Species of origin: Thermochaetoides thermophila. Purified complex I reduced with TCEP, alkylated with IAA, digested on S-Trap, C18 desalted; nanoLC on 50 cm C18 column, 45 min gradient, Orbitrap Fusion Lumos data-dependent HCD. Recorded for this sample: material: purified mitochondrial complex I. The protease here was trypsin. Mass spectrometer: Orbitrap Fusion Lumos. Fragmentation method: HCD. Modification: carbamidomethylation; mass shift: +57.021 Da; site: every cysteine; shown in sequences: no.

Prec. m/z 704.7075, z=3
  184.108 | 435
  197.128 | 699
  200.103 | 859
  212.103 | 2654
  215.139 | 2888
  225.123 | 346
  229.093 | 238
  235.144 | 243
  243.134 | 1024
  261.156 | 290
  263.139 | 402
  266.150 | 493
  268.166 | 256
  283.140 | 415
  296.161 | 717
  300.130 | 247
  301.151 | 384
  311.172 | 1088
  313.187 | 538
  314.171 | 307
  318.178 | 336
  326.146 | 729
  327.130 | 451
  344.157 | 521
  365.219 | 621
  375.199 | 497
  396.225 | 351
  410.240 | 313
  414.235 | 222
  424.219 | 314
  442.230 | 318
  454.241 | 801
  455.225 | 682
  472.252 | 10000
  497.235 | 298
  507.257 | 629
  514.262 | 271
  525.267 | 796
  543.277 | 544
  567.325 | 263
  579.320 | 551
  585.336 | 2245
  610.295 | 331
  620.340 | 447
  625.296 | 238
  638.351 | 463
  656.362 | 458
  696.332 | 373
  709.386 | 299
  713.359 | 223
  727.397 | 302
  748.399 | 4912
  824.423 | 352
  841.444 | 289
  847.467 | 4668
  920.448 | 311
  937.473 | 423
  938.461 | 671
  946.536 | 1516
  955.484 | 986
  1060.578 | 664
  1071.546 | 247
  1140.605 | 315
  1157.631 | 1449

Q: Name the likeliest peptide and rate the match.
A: EIAQTLANNPNVVYLPGGNK
Reliability: 0.99

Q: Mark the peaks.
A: 261.156 -> y2 +NK; 318.178 -> y3 +G; 375.199 -> y4 +G; 472.252 -> y5 +P; 585.336 -> y6 +L; 748.399 -> y7 +Y; 847.467 -> y8 +V; 946.536 -> y9 +V; 1060.578 -> y10 +N; 1157.631 -> y11 +P; 579.320 -> y11++; 243.134 -> b2 +EI; 314.171 -> b3 +A; 442.230 -> b4 +Q; 543.277 -> b5 +T; 656.362 -> b6 +L; 727.397 -> b7 +A; 841.444 -> b8 +N; 955.484 -> b9 +N; 301.151 -> y3-NH3; 455.225 -> y5-NH3; 1140.605 -> y11-NH3; 225.123 -> b2-H2O; 296.161 -> b3-H2O; 424.219 -> b4-H2O; 525.267 -> b5-H2O; 638.351 -> b6-H2O; 709.386 -> b7-H2O; 824.423 -> b8-NH3; 937.473 -> b9-H2O; 938.461 -> b9-NH3; 215.139 -> a2; 414.235 -> a4; 184.108 -> internal NP-CO; 200.103 -> internal AQ; 212.103 -> internal NP; 229.093 -> internal NN; 235.144 -> internal VY-CO; 263.139 -> internal VY; 268.166 -> internal LPG; 300.130 -> internal ANN; 311.172 -> internal PNV; 313.187 -> internal IAQ; 326.146 -> internal NNP; 410.240 -> internal PNVV

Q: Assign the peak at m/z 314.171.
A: The identity of the m/z 314.171 peak is b3: the first 3 residues (EIA), charge 1+.

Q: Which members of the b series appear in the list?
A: b2, b3, b4, b5, b6, b7, b8 and b9.